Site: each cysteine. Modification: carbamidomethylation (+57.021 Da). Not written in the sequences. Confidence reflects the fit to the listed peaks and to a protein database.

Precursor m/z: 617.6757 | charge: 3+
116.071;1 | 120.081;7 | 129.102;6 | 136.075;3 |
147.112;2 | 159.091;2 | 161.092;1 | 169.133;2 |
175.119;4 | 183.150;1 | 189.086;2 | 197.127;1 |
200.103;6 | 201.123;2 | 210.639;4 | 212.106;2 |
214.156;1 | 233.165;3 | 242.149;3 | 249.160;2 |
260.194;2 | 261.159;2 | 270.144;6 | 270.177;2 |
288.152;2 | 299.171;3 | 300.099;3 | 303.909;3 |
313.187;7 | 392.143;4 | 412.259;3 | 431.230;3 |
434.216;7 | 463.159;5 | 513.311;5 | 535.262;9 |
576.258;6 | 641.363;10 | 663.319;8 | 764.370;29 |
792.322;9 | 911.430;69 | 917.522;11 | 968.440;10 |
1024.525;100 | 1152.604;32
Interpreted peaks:
175.12 y1 +R
434.22 y4 +GAM
535.26 y5 +T
663.32 y6 +Q
764.37 y7 +T
911.43 y8 +F
1024.53 y9 +L
1152.60 y10 +K
189.09 b2 +ST
288.15 b3 +V
270.14 b3-H2O
161.09 a2
200.10 internal-AQ
201.12 internal-TV
233.17 internal-LF-CO
242.15 internal-QL
261.16 internal-LF
299.17 internal-VAQ
313.19 internal-AQL
120.08 Imm-F
Shortlist: {"STVAQLVKLFTQTGAMR": "very strong, 99%"}
Mods: none | Calculated mass: 1850.0084 Da

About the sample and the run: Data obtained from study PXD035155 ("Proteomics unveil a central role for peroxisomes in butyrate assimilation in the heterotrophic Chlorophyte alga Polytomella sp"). Source organism: Polytomella sp. SAG 198.80. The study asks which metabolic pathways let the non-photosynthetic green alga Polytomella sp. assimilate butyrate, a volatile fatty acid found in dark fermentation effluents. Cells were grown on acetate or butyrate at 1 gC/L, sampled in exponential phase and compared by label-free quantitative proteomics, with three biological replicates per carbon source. Sample conditions: strain: SAG 198.80; material: cells; medium: HBP medium with butyrate (1 gC/L); time: exponential growth phase. The digest was prepared with trypsin. Data were collected on Q Exactive HF.